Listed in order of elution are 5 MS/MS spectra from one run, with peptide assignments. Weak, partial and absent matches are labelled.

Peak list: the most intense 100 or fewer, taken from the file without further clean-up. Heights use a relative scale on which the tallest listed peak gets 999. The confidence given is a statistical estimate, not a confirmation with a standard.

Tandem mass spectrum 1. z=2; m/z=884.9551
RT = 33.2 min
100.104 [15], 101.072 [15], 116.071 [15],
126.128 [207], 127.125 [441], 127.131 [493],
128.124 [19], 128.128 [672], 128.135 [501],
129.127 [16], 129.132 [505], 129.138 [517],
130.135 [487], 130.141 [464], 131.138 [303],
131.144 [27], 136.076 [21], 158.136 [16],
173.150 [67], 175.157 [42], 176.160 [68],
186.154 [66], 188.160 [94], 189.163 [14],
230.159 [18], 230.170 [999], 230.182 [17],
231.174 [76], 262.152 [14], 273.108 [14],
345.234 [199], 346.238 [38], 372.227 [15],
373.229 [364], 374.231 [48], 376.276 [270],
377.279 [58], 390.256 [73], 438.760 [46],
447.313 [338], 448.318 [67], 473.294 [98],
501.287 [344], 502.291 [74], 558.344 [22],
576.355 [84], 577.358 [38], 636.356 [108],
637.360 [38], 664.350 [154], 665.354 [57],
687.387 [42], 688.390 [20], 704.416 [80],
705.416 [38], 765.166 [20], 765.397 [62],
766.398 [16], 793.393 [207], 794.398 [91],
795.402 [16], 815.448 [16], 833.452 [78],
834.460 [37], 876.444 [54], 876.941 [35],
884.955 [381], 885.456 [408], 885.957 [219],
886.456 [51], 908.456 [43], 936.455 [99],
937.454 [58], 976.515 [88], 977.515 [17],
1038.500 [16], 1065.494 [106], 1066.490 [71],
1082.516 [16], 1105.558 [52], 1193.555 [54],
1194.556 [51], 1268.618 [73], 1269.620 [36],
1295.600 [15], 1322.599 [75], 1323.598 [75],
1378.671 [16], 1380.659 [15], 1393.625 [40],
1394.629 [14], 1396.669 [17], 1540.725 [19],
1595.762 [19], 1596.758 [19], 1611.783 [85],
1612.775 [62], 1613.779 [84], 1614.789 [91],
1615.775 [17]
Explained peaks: immonium Q at 101.07, tag reporter at 126.13, tag reporter at 127.13, tag reporter at 127.13, tag reporter at 128.12, tag reporter at 128.13, tag reporter at 128.14, tag reporter at 129.13, tag reporter at 129.13, tag reporter at 129.14, tag reporter at 130.14, tag reporter at 130.14, tag reporter at 131.14, tag reporter at 131.14, immonium Y at 136.08, tag ion at 230.17, tag ion isotope at 231.17, internal EE[Methyl] at 273.11, a1 at 345.23, a1 isotope at 346.24, b1 at 373.23, b1 isotope at 374.23, y1 at 376.28, y1 isotope at 377.28, y2 at 447.31, y2 isotope at 448.32, a2 at 473.29, b2 at 501.29, b2 isotope at 502.29, y3-H2O at 558.34, y3 at 576.36, y3 isotope at 577.36, a3 at 636.36, a3 isotope at 637.36, b3 at 664.35, b3 isotope at 665.35, y4-NH3 at 687.39, y4-NH3 isotope at 688.39, y4 at 704.42, y4 isotope at 705.42, a4 at 765.40, a4 isotope at 766.40, b4 at 793.39, b4 isotope at 794.40, b4 2nd isotope at 795.40, y5-H2O at 815.45, y5 at 833.45, y5 isotope at 834.46, precursor-NH3++ at 876.44, precursor-NH3++ isotope at 876.94, precursor++ at 884.96, precursor++ isotope at 885.46, precursor++ 2nd isotope at 885.96, precursor++ 3rd isotope at 886.46, a5 at 908.46, b5 at 936.46, b5 isotope at 937.45, y6 at 976.52, y6 isotope at 977.52, b6 at 1065.49, b6 isotope at 1066.49, y7 at 1105.56, b7 at 1193.56, b7 isotope at 1194.56, y8 at 1268.62, y8 isotope at 1269.62, b8 at 1322.60, b8 isotope at 1323.60, y9-H2O at 1378.67, b9 at 1393.63, b9 isotope at 1394.63, y9 at 1396.67
ID: [TMT6plex]-E[Methyl]QYEE[Methyl]EQEAK[TMT6plex], highly likely, 90%
Modified residues: a TMT 6/10/11-plex tag on the N-terminus, methylation on E1, methylation on E5 and a TMT 6/10/11-plex tag on K10; Intensity explained: 91%; Observed mass: 1767.896 Da

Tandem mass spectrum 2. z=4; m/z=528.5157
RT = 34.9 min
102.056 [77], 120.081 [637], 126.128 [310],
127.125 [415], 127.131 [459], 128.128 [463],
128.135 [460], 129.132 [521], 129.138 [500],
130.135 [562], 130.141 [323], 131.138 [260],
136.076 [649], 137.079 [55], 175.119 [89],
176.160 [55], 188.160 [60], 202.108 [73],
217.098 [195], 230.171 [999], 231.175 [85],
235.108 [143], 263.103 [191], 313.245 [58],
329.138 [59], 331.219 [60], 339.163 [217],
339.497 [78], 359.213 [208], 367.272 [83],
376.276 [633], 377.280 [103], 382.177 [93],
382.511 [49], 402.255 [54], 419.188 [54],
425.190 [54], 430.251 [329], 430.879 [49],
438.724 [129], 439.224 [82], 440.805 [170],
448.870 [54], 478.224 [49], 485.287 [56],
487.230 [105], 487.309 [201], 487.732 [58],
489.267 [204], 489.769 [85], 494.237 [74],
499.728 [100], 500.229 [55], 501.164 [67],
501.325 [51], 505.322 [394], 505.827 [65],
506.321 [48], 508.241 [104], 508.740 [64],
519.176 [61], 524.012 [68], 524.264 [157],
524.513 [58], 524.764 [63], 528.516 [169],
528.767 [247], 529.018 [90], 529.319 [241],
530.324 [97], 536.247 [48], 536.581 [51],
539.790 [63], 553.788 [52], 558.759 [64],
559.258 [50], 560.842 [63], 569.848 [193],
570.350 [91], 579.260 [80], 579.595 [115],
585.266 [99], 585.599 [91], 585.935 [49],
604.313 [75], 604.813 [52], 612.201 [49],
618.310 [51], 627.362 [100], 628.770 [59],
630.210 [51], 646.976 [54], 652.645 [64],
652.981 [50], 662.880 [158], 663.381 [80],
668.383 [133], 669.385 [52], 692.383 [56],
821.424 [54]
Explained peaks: no ion series assigned
ID: not identified
Observed mass: 2110.034 Da

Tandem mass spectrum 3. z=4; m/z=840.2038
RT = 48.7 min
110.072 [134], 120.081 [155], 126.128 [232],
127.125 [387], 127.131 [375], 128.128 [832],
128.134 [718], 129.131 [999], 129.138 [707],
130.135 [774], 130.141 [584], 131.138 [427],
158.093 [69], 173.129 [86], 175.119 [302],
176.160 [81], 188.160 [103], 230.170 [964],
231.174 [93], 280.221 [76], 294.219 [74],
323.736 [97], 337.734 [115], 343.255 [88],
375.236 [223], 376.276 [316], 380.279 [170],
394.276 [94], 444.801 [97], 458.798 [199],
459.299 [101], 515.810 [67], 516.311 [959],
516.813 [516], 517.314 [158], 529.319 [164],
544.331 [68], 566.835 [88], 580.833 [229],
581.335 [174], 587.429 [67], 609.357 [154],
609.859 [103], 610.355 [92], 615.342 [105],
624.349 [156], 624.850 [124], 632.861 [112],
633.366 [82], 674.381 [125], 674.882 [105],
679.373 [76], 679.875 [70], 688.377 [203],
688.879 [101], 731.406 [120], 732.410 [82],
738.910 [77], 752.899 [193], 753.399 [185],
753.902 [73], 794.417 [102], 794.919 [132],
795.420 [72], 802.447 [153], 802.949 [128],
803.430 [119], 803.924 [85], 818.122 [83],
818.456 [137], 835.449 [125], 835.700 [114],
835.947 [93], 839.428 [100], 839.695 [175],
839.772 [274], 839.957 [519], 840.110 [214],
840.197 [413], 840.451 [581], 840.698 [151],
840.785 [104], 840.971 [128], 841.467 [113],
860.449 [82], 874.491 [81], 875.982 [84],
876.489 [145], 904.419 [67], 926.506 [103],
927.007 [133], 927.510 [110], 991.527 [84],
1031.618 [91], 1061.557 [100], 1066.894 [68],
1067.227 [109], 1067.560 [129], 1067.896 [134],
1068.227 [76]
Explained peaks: immonium F at 120.08, tag reporter at 126.13, tag reporter at 127.13, tag reporter at 127.13, tag reporter at 128.13, tag reporter at 128.13, tag reporter at 129.13, tag reporter at 129.14, tag reporter at 130.14, tag reporter at 130.14, tag reporter at 131.14, y1-NH3 at 158.09, y1 at 175.12, tag ion at 230.17, tag ion isotope at 231.17, b1++ at 294.22, b2++ at 337.73, y3 at 375.24, b3++ at 394.28, b4++ at 458.80, b4++ isotope at 459.30, b5++ at 516.31, b5++ isotope at 516.81, b5++ 2nd isotope at 517.31, b6++ at 580.83, b6++ isotope at 581.34, b1 at 587.43, y8++ at 609.36, y8++ isotope at 609.86, y8++ 2nd isotope at 610.36, b7-H2O++ at 615.34, b7++ at 624.35, b7++ isotope at 624.85, b8-H2O++ at 679.37, b8-H2O++ isotope at 679.88, b8++ at 688.38, b8++ isotope at 688.88, y6 at 731.41, y6 isotope at 732.41, b9++ at 752.90, b9++ isotope at 753.40, b9++ 2nd isotope at 753.90, b10-H2O++ at 794.42, b10-H2O++ isotope at 794.92, b10-H2O++ 2nd isotope at 795.42, y12++ at 802.45, y12++ isotope at 802.95, b10++ at 803.43, precursor-NH3++++ at 835.45, precursor-NH3++++ isotope at 835.70, precursor-NH3++++ 2nd isotope at 835.95, y7 at 860.45, y13++ at 875.98, y13++ isotope at 876.49, y14++ at 926.51, y14++ isotope at 927.01, y14++ 2nd isotope at 927.51, b5 at 1031.62
ID: [TMT6plex]-K[TMT6plex]SLEDESQETFGSLEK[TMT6plex]ENLESLR via the M+2 peak, almost certain, 99%
Modified residues: a TMT 6/10/11-plex tag on the N-terminus, a TMT 6/10/11-plex tag on K1 and a TMT 6/10/11-plex tag on K16; Intensity explained: 70%; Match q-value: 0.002; Observed mass: 3356.786 Da (M+2 peak)

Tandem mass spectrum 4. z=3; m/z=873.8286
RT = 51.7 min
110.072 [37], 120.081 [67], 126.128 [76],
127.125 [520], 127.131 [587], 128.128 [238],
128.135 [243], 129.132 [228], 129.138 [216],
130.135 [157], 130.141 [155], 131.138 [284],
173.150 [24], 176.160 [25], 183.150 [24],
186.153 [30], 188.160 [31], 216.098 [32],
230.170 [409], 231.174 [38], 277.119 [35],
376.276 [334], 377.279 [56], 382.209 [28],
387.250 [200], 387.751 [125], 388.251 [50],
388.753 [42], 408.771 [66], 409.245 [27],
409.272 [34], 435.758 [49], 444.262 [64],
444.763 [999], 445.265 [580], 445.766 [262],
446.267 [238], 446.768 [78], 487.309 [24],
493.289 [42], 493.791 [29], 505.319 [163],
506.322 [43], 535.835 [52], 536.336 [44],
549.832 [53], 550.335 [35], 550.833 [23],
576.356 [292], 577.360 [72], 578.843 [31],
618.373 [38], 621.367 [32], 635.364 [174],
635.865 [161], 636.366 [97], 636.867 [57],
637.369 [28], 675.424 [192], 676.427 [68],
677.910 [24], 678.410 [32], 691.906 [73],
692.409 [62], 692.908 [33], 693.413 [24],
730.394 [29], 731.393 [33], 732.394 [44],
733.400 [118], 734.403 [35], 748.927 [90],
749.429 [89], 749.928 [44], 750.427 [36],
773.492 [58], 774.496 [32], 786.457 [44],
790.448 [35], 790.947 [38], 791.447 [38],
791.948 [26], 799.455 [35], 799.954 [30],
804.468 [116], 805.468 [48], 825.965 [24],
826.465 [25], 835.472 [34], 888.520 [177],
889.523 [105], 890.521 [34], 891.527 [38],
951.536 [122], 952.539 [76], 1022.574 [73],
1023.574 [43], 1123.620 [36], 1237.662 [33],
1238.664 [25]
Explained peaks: tag reporter at 126.13, tag reporter at 127.13, tag reporter at 127.13, tag reporter at 128.13, tag reporter at 128.14, tag reporter at 129.13, tag reporter at 129.14, tag reporter at 130.14, tag reporter at 130.14, tag reporter at 131.14, tag ion at 230.17, tag ion isotope at 231.17, b3++ at 387.25, b3++ isotope at 387.75, b3++ 2nd isotope at 388.25, b3++ 3rd isotope at 388.75, b4-H2O++ at 435.76, b4++ at 444.76, b4++ isotope at 445.27, b4++ 2nd isotope at 445.77, b4++ 3rd isotope at 446.27, b3 at 773.49, b3 isotope at 774.50, b4 at 888.52, b4 isotope at 889.52, b4 2nd isotope at 890.52, b4 3rd isotope at 891.53
ID: [TMT6plex]-AK[TMT6plex]DDLEMSAVITIM[Oxidation]QPILR via the M+1 peak, less likely, 25%; [TMT6plex]-AK[TMT6plex]DDLEM[Oxidation]SAVITIMQPILR via the M+1 peak, less likely, 20%; other, about even, 55%
These differ only in where the modification sits.
Observed mass: 2618.464 Da (M+1 peak)

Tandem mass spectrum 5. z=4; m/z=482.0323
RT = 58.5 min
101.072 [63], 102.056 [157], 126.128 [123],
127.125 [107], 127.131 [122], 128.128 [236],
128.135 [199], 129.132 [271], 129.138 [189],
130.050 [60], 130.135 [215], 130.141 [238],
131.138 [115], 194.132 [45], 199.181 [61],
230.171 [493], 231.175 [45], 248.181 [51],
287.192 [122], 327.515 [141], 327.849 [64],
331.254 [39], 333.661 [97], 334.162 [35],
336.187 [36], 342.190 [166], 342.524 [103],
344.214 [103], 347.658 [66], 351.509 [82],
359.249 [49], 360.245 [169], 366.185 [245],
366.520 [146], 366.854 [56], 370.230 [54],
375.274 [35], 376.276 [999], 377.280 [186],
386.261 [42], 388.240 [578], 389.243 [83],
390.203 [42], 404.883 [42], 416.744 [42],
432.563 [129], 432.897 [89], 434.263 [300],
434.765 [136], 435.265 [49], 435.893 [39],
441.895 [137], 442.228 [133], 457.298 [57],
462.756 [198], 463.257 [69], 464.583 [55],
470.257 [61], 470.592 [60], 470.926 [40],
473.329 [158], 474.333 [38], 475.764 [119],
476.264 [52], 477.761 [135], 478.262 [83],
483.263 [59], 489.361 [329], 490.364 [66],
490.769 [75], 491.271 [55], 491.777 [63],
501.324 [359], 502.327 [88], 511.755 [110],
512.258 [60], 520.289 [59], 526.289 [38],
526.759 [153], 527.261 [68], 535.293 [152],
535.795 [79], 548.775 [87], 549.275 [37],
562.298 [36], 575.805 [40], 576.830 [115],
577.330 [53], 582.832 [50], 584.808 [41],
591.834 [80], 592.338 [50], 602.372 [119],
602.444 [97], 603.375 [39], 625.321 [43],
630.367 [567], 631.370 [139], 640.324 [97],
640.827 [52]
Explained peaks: no ion series assigned
ID: no peptide assigned
Observed mass: 1924.100 Da

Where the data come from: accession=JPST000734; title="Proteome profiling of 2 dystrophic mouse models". The sample under study is from Mus musculus. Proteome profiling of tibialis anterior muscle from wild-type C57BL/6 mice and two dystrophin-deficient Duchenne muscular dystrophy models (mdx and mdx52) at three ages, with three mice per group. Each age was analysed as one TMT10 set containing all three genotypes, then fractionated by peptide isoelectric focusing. The sample: strain: C57BL/6 background; material: tibialis anterior muscle; health: mixed: healthy and Duchenne muscular dystrophy models; time: 16 weeks of age; multiplexed genotypes: wild type, mdx, mdx52 (3 mice each); fraction: IEF fraction 39. For digestion, trypsin was used. Data were collected with HCD fragmentation on Q Exactive.